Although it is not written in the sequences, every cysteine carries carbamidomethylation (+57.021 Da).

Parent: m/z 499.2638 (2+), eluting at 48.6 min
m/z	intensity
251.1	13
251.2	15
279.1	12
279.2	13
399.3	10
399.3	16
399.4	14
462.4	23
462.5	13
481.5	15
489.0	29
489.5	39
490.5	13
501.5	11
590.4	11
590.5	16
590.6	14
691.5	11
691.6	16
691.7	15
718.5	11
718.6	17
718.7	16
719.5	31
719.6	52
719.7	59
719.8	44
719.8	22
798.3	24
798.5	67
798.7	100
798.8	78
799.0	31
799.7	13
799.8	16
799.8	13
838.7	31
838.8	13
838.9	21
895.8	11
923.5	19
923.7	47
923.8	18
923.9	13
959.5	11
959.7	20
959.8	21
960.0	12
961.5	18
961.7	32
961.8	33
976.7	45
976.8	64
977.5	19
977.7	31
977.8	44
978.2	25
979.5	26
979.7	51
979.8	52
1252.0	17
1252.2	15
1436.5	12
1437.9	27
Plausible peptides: not identified
Neutral mass: 996.513 Da

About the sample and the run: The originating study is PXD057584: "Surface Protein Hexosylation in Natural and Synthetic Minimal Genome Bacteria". The study's record names Mycoplasmoides genitalium G37 and Mycoplasma mycoides subsp. capri str. GM12. Stationary-phase cells grown in SP4 with maltose, PBS-washed, osmotically lysed, membranes pelleted at 36,000 x g; Rapigest, reduction/alkylation, trypsin/Lys-C digest, C18 cleanup; nanoLC C18 on Orbitrap Velos Pro, top-18 CID DDA. Conditions of this sample: strain: JCVI-Syn3A; material: membrane-enriched cell fraction; genotype: synthetic minimal genome; medium: SP4 medium with 3 mg/mL maltose; time: stationary phase; extract: trypsin/Lys-C digest, C18 cleanup. Proteolytic enzyme: trypsin. MS/MS acquired on LTQ Orbitrap Velos Pro. Fragment m/z values are accurate only to about 0.5.